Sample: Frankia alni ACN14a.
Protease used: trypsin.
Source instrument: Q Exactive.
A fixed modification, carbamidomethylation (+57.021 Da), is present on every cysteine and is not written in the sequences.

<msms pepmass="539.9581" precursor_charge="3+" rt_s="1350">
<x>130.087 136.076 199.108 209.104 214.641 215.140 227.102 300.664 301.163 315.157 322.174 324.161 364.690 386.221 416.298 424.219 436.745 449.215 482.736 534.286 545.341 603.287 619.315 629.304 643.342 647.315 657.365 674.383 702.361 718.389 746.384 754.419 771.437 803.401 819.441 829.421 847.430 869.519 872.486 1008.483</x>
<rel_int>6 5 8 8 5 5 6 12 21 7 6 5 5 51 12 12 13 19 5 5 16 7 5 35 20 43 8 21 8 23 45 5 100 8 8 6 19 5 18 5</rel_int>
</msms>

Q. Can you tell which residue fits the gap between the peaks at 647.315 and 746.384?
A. The gap comes to 99.069. The residue that fits is valine (V), residue mass 99.068.

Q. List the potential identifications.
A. RYEPTVTPEEIRK
Reliability: very strong
Other possibilities: n/a

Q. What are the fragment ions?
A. y6 (771.437), y6(2+) (386.221), b6 (746.384), b5 (647.315), b5-18 (629.304), a6 (718.389), y5 (674.383), b7 (847.430), b3 (449.215), y7 (872.486), y4 (545.341), y7(2+) (436.745), b7(2+) (424.219), y3 (416.298), a7 (819.441), internal PT (199.108), b5-18(2+) (315.157), internal EP (227.102), y1-17 (130.087), b7-18 (829.421), b5(2+) (324.161), b6-18(2+) (364.690), immonium Y (136.076), precursor-17(3+) (534.286)

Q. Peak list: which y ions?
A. y3, y4, y5, y6 and y7.

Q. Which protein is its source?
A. Glutathione peroxidase (btuE, Q0RPU4), residues 159 to 171.

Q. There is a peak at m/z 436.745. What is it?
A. Ion y7(2+) is the peak at m/z 436.745: the last 7 residues (TPEEIRK), charge 2+.